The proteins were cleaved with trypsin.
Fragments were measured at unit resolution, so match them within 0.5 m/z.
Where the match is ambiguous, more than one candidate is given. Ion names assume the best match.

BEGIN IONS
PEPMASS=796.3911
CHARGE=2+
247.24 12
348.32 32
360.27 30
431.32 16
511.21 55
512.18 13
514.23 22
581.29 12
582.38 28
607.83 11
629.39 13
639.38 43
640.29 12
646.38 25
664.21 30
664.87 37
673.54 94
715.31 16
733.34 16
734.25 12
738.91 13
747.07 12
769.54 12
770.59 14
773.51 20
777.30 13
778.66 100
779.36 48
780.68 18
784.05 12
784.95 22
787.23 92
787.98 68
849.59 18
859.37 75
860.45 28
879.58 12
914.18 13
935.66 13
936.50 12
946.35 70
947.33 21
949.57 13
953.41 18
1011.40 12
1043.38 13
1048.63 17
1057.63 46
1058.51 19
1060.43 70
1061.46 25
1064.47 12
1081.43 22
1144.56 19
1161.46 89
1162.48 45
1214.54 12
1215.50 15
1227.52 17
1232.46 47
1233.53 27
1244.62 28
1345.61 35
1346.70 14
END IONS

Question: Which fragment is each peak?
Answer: 348.32 (y3); 511.21 (y4); 639.38 (y5); 859.37 (y7); 946.35 (y8); 1060.43 (y9); 1161.46 (y10); 581.29 (y10^2+); 1232.46 (y11); 1345.61 (y12); 673.54 (y12^2+); 747.07 (y13^2+); 247.24 (b2); 360.27 (b3); 431.32 (b4); 646.38 (b6); 733.34 (b7); 953.41 (b9); 1081.43 (b10); 1244.62 (b11); 1043.38 (y9-NH3); 1214.54 (y11-H2O); 1215.50 (y11-NH3); 514.23 (b5-H2O); 629.39 (b6-NH3); 715.31 (b7-H2O); 1064.47 (b10-NH3); 1227.52 (b11-NH3); 787.23 (parent-H2O^2+); 512.18 (y4 M+1); 640.29 (y5 M+1); 860.45 (y7 M+1); 947.33 (y8 M+1); 1061.46 (y9 M+1); 1162.48 (y10 M+1); 1233.53 (y11 M+1); 1346.70 (y12 M+1)

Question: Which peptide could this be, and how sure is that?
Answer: VFLATNSGYQYSNK
Assignment confidence: confident

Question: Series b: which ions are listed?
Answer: b2, b3, b4, b6, b7, b9, b10 and b11.

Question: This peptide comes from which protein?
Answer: Cytosolic purine 5'-nucleotidase (A0A8W8IQC2), residues 250 to 263 (other genes whose proteins hold it: 1).

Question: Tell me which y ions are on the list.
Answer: y3, y4, y5, y7, y8, y9, y10, y11, y12 and y13.